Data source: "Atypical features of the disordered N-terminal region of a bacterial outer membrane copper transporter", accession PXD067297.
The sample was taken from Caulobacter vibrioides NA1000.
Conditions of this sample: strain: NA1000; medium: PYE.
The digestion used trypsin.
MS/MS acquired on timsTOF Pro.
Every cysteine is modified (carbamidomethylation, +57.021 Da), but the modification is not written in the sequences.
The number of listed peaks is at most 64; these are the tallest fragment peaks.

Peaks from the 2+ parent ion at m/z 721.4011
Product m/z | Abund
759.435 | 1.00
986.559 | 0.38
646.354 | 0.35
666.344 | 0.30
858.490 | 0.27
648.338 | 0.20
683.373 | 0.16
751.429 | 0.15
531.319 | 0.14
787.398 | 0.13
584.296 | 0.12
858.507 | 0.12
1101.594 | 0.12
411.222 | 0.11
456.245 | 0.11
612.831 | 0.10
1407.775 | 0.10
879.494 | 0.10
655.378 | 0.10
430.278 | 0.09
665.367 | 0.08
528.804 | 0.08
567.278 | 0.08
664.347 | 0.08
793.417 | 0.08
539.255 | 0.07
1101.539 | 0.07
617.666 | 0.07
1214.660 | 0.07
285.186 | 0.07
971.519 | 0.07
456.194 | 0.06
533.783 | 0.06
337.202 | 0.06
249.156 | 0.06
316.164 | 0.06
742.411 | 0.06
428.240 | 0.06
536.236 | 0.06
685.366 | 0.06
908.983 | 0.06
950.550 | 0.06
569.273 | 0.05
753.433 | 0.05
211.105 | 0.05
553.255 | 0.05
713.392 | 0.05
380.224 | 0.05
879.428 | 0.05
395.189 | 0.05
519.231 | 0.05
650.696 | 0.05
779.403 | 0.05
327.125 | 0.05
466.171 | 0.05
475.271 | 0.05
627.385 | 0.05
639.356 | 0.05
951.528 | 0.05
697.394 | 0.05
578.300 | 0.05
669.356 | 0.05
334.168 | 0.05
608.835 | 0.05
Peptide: LNLDQVLDTALAR
Match confidence: very strong
Explained intensity: 50% | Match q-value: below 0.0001 | Source protein: PiuB-family transmembrane transporter (CCNA_03022, A0A0H3CDQ3) | Position in protein: 91-103
What each peak is:
- b2-NH3, 211.11
- y7++, 380.22
- y4, 430.28
- b4, 456.25
- y5, 531.32
- b5-NH3, 567.28
- b5, 584.30
- y6, 646.35
- a6, 655.38
- b6-H2O, 665.37
- b6-NH3, 666.34
- b6, 683.37
- y7-NH3, 742.41
- y7, 759.44
- y8, 858.51
- y9, 986.56
- y10, 1101.59
- y11, 1214.66